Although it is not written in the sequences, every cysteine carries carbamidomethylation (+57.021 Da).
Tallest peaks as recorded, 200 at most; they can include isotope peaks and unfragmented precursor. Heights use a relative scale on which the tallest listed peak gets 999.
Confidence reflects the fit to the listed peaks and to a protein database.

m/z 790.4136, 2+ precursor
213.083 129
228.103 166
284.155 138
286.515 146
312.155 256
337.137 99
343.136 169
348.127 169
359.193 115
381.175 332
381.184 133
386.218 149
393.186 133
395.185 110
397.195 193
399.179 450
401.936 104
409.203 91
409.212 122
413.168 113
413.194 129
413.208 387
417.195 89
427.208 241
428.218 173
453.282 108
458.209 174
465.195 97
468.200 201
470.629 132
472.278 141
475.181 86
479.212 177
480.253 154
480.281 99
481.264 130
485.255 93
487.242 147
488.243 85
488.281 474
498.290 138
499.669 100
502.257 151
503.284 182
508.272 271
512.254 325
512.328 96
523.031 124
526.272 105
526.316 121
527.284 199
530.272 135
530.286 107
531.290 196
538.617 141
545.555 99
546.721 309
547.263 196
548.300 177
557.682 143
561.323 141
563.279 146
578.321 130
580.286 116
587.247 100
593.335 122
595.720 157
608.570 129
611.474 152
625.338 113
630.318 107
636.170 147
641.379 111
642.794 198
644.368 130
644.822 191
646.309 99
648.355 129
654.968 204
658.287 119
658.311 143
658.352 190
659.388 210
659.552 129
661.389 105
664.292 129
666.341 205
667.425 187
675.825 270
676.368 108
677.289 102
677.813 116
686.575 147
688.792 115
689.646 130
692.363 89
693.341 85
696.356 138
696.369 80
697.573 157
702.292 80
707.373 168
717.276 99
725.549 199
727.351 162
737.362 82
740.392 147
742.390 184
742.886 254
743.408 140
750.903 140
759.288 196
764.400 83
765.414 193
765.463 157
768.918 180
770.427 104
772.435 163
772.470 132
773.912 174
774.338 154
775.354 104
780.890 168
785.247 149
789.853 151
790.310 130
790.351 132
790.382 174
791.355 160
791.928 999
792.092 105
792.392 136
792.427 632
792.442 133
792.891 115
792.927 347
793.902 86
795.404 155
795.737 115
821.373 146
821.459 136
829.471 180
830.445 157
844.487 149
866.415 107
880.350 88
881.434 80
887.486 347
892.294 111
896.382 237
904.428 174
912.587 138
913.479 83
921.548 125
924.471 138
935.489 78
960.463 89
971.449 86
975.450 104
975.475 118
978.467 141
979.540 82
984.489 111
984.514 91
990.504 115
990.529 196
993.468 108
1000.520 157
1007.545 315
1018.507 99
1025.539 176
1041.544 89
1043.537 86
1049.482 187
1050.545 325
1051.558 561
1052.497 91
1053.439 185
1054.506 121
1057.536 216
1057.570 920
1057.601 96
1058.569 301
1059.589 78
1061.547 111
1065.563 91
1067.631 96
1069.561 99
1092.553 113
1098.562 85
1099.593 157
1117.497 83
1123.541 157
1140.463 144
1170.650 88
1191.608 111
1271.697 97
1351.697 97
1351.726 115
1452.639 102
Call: DLTSIYDIK[Carbamyl]PFPK [40%]
Precursor neutral mass: 1578.813 Da
Interpreted peaks: y(4)+ (488.281); y(5)+ (659.388); y(6)+ (772.470); y(7)+ (887.486); y(8)+ (1050.545); y(11)+ (1351.697); y(11)++ (676.368); b(4)+ (417.195); b(5)+ (530.272); b(6)+ (693.341); b(9)+ (1092.553); b(3)-H2O+ (312.155); b(4)-H2O+ (399.179); b(5)-H2O+ (512.254)

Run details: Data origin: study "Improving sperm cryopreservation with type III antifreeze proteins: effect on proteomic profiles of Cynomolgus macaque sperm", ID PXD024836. Sample details: organism: Macaca fascicularis; material: sperm. Digested with trypsin. Spectrometer: timsTOF Pro.